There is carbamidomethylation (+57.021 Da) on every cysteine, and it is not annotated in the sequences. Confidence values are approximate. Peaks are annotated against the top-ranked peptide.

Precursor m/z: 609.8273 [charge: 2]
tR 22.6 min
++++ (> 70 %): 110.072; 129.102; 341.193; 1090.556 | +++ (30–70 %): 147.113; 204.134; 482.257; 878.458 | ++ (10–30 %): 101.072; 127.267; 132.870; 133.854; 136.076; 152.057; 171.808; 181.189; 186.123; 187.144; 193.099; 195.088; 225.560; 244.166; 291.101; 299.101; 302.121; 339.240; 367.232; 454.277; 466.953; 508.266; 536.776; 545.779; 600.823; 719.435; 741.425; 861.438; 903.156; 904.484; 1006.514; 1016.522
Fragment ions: {"147.113": "y1+ +K", "204.134": "y2+ +G", "341.193": "y3+ +H", "454.277": "y4+ +I", "741.425": "y7+ +TSV", "904.484": "y8+ +Y", "1090.556": "y10+ +GE", "545.779": "y10++", "186.123": "b2+ +KG", "878.458": "b8+", "508.266": "b9++ +H", "536.776": "b10++ +G", "129.102": "y1-H2O+", "861.438": "b8-NH3+", "600.823": "prec-H2O++", "195.088": "internal-HG", "110.072": "imm(H)", "136.076": "imm(Y)"}
Sequence: KGEYTSVIHGK (prob. 99%)
Mods: none; Calculated monoisotopic mass: 1217.6404 Da; Matched intensity: 65%; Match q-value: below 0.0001; Stretches of unproven order: T5-V7

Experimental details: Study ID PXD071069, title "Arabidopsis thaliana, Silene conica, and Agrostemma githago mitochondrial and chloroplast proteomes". Sample conditions: organism: Arabidopsis thaliana; strain: Col-0; material: purified chloroplasts from rosette leaves; time: about 9 weeks after sowing; medium: potting mix, short day (10 h light); extract: PreOmics iST lysis, S-trap tryptic digest. Peptides were produced with trypsin as the protease. Data were collected with HCD fragmentation on Q Exactive HF.